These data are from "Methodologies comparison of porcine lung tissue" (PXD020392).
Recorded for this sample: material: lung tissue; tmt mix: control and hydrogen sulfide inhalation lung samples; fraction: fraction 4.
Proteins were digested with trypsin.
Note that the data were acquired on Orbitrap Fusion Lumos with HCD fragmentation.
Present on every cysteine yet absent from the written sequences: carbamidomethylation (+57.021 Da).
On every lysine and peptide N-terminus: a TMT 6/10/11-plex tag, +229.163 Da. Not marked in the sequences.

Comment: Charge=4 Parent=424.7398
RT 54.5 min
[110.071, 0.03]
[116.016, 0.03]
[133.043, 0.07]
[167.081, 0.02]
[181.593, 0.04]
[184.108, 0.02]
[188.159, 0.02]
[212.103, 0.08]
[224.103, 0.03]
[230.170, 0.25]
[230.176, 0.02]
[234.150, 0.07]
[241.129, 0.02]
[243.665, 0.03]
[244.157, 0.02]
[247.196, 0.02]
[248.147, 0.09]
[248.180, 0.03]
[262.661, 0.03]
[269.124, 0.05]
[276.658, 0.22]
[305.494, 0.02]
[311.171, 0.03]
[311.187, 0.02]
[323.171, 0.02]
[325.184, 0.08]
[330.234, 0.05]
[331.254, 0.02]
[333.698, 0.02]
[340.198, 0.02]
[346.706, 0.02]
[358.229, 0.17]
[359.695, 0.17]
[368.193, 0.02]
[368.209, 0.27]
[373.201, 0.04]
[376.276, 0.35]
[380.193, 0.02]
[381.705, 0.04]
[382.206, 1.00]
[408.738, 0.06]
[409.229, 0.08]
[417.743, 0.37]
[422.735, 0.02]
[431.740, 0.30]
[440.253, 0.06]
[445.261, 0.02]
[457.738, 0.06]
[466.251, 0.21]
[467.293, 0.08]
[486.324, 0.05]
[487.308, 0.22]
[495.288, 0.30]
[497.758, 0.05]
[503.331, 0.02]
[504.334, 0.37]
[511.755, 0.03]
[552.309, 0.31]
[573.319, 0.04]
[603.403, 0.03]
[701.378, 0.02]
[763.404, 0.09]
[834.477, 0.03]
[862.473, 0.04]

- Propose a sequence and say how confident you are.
  * QHGPNVCAVQK, probability 99%

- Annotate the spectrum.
  * 382.21 = b5^2+
* 504.33 = y2
* 417.74 = y5^2+
* 376.28 = y1
* 552.31 = b3
* 431.74 = b6^2+
* 495.29 = b2
* 230.17 = intact tag
* 487.31 = y2-NH3
* 276.66 = b3^2+
* 358.23 = b1
* 248.15 = b2^2+
* 763.40 = b5
* 467.29 = a2
* 409.23 = y5-NH3^2+
* 212.10 = internal-PN
* 325.18 = b4^2+
* 133.04 = immonium C(cam)
* 269.12 = internal-GPN
* 330.23 = a1
* 486.32 = y2-H2O
* 373.20 = b5-H2O^2+
* 862.47 = b6
* 311.17 = internal-PNV
* 110.07 = immonium H
* 834.48 = y5
* 511.76 = b7^2+
* 603.40 = y3
* 422.74 = b6-H2O^2+
* 368.19 = internal-GPNV
* 244.16 = y2-NH3^2+
* 184.11 = internal-PN-CO

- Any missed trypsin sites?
  None were missed.